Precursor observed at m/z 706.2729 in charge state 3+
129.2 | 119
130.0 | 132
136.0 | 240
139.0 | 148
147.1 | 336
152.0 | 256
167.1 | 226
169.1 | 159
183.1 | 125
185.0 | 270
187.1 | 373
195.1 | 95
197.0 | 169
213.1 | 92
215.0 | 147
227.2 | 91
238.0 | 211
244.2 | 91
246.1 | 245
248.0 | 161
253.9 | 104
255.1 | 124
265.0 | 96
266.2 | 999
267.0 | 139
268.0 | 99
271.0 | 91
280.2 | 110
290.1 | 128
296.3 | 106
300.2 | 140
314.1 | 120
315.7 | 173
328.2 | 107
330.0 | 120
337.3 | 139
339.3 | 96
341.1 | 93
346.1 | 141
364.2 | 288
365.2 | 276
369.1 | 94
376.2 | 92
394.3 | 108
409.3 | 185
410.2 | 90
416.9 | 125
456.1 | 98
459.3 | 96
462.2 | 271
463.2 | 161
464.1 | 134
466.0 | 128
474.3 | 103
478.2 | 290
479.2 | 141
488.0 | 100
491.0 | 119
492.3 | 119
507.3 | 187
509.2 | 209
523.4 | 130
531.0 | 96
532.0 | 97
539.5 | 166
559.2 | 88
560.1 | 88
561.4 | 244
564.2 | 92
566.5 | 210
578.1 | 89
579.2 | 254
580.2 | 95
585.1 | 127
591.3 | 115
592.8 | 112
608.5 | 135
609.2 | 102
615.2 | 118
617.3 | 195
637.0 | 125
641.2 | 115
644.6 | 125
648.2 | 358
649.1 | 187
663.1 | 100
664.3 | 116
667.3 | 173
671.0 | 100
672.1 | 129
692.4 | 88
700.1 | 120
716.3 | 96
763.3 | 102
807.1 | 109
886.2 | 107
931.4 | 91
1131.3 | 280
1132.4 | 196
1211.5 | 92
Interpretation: S[Phospho]PVVITIDS[Phospho]DS[Phospho]DGESEVK (0.98)
Modified residues: phosphorylation on S1, phosphorylation on S9 and phosphorylation on S11
Monoisotopic mass: 2115.7939 Da
Intensity explained: 25%
From protein: E3 ubiquitin-protein ligase Topors (Topors, Q80Z37)
Peak assignments: 130.0 y1-NH3, 147.1 y1, 246.1 y2, 265.0 b2, 266.2 b3-H3PO4, 346.1 b3-H2O, 364.2 b3, 462.2 y4, 478.2 b5-H3PO4, 523.4 y9²⁺, 591.3 y5, 648.2 y6, 649.1 y6 M+1, 664.3 y11²⁺, 692.4 b7-H3PO4, 763.3 y7

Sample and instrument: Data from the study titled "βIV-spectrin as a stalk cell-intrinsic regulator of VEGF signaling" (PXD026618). The origin of the sample is Mus musculus. Sample conditions: material: endothelial cells; extract: phosphopeptide enrichment, TiO2. The mass spectrometer was Orbitrap Fusion Lumos. Expect fragment mass errors of up to 0.5 m/z.